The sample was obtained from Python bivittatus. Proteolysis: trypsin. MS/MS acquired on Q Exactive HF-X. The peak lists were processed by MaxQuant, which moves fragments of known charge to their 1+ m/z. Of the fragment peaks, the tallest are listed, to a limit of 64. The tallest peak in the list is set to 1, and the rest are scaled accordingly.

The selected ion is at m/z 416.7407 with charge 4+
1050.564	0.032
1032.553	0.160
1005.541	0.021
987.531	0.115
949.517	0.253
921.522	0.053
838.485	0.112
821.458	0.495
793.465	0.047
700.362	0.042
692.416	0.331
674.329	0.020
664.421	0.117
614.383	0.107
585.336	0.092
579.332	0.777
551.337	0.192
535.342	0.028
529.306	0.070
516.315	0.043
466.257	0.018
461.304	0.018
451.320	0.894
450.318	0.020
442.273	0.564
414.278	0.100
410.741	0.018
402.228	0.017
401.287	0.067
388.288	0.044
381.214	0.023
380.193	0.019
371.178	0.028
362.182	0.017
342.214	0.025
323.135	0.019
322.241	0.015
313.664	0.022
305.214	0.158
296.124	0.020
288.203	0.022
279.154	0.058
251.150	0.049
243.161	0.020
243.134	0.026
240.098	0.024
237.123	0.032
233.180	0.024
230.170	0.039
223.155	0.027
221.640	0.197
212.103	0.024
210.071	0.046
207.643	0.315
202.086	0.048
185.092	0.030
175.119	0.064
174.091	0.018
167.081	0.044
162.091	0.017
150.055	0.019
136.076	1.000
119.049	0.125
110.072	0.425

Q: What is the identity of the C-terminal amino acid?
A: Lysine (K)

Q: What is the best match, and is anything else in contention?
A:
1. (tmtpro)-HHLEQTYK(tmtpro) (confidence 0.99)

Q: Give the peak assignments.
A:
m/z 110.072: imm H
m/z 136.076: imm Y
m/z 221.640: b1++
m/z 223.155: internal HL-CO
m/z 243.134: internal LE
m/z 251.150: internal HL
m/z 305.214: intact tag
m/z 362.182: internal HLE-H2O
m/z 380.193: internal HLE
m/z 402.228: b4-H2O++
m/z 414.278: a1
m/z 442.273: b1
m/z 451.320: y1
m/z 466.257: b5-H2O++
m/z 551.337: a2
m/z 579.332: b2
m/z 614.383: y2
m/z 664.421: a3
m/z 692.416: b3
m/z 793.465: a4
m/z 821.458: b4
m/z 921.522: a5
m/z 949.517: b5
m/z 1032.553: b6-H2O
m/z 1050.564: b6

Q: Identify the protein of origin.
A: Transmembrane protein 201 isoform X1 (TMEM201, A0A9F2RE85), residues 156 to 163.

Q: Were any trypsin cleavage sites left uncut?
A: Missed cleavages: none.

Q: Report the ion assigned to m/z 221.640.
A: Identity of m/z 221.640: b1++ - the first residue (H), charge 2+.

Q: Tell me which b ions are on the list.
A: b1, b2, b3, b4, b5 and b6.